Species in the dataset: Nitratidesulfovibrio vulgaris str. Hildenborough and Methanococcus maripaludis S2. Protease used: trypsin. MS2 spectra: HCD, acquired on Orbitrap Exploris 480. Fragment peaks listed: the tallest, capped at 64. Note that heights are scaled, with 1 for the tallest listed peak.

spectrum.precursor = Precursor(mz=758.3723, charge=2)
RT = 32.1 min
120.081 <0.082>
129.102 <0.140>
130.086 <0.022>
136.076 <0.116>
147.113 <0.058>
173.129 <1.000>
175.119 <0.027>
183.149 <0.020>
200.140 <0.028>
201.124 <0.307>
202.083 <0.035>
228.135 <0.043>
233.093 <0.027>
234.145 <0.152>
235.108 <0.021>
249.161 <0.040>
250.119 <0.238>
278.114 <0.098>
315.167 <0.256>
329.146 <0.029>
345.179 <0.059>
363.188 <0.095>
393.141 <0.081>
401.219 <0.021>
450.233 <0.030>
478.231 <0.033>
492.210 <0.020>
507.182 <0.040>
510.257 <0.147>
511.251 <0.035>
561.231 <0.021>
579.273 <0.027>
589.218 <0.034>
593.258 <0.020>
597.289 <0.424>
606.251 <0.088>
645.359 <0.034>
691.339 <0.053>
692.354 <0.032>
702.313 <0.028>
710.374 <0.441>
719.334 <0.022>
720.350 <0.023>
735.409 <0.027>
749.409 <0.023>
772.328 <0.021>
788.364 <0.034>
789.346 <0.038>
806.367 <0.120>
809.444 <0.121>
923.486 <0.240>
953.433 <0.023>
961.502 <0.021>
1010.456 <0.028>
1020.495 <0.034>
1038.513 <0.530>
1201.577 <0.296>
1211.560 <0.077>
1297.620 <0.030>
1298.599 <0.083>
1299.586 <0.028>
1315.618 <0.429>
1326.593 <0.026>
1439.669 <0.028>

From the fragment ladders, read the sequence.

The 2+ precursor at m/z 758.3723 corresponds to a neutral mass of 1514.730 Da.

From the C-terminus, the y series, with water plus one proton (19.018) as its origin:
y1 147.113: +128.095 = K
y2 234.145: +87.032 = S
y3 363.188: +129.043 = E
y4 510.257: +147.069 = F
y5 597.289: +87.032 = S
y6 710.374: +113.085 = L/I
y7 809.444: +99.070 = V
y8 923.486: +114.042 = N
y9 1038.513: +115.027 = D
y10 1201.577: +163.064 = Y
y11 1315.618: +114.041 = N
Delta (MH+ - last y): 200.12 = a gap that fits L/I + S, or T + V (order open)

b series from the N-terminal end, starting value H+ (1.007):
b2 201.124: +200.117 = a gap that fits L/I + S, or T + V (order open)
b3 315.167: +114.043 = N
b4 478.231: +163.064 = Y
b5 593.258: +115.027 = D
b7 806.367: +213.109 = a gap that fits G + R, or N + V (order open)

From these steps alone: (200.117 Da)NYDNVLSFESK. Mass does not tell L from I, so L stands for either.

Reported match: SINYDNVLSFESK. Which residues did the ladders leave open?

SI weighs 200.116, for the gap of 200.117.
Total: 1514.725 Da calculated, 1514.730 Da from the precursor.

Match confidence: high, 99%
Ion assignments: immonium F at 120.081, y1-H2O at 129.102, y1-NH3 at 130.086, immonium Y at 136.076, y1 at 147.113, a2 at 173.129, internal IN-CO at 200.140, b2 at 201.124, internal IN at 228.135, y2 at 234.145, internal SF at 235.108, internal NY-CO at 250.119, internal NY at 278.114, b3 at 315.167, internal DNV at 329.146, y3-H2O at 345.179, y3 at 363.188, internal NYD at 393.141, a4 at 450.233, b4 at 478.231, internal YDNV at 492.210, internal NYDN at 507.182, y4 at 510.257, y9-NH3++ at 511.251, y5-H2O at 579.273, b5 at 593.258, y5 at 597.289, y6 at 710.374, b7-H2O at 788.364, b7-NH3 at 789.346, b7 at 806.367, y7 at 809.444, y8 at 923.486, y9-H2O at 1020.495, y9 at 1038.513, y10 at 1201.577, y11-H2O at 1297.620, y11-NH3 at 1298.599, y11 at 1315.618